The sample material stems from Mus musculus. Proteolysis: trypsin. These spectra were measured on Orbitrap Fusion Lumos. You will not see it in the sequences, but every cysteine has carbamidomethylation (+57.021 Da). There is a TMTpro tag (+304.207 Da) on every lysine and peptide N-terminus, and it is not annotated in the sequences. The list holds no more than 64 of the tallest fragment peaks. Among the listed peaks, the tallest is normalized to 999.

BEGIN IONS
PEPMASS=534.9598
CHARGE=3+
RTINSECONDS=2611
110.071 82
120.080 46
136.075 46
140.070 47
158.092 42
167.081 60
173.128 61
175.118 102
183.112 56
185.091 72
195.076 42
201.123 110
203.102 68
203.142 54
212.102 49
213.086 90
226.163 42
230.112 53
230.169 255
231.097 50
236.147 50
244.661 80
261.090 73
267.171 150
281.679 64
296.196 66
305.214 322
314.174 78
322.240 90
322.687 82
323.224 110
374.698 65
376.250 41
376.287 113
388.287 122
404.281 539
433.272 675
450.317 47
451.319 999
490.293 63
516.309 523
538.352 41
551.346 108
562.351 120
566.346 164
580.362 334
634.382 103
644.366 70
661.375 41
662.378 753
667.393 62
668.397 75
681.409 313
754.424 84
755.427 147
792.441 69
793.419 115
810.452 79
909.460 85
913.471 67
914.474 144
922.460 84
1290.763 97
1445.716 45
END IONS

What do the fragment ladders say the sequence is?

In neutral form, the 3+ precursor at m/z 534.9598 has a mass of 1601.858 Da.

y ladder from the C-terminus, baseline water + proton = 19.018:
y1 451.319: +432.301 = K(+304.21)
y2 580.362: +129.043 = E
y3 681.409: +101.047 = T
y4 810.452: +129.043 = E
The last y ion falls 792.41 short of MH+, which corresponds to a gap of unknown composition

We read the b series from the N-terminus, starting from a proton (1.007):
b1 433.272: +432.265 = Q with the terminal +304.21
b3 662.378: +229.106 = perhaps Q + T (order unknown)
b4 793.419: +131.041 = M
b5 922.460: +129.041 = E
Gap from the last b ion to MH+ - H2O: 662.39 = a gap of unknown composition

Sequence with mass gaps: Q[gap 229.106]METEK.

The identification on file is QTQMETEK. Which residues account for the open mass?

229.106 Da is TQ, whose residues add up to 229.106.
Calculated mass 1601.858 Da; observed 1601.858 Da.

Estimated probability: 99%
Peak assignments: internal-ET-CO (203.102), internal-TQ-H2O (212.102), internal-ET-H2O (213.086), y1++ (226.163), internal-TQ (230.112), internal-ET (231.097), internal-ME (261.090), y2-H2O++ (281.679), cleaved tag (305.214), b1 (433.272), y1 (451.319), b2-H2O (516.309), y2-H2O (562.351), y2 (580.362), a3 (634.382), b3-H2O (644.366), b3 (662.378), y3 (681.409), y4-H2O (792.441), b4 (793.419), y4 (810.452), b5 (922.460)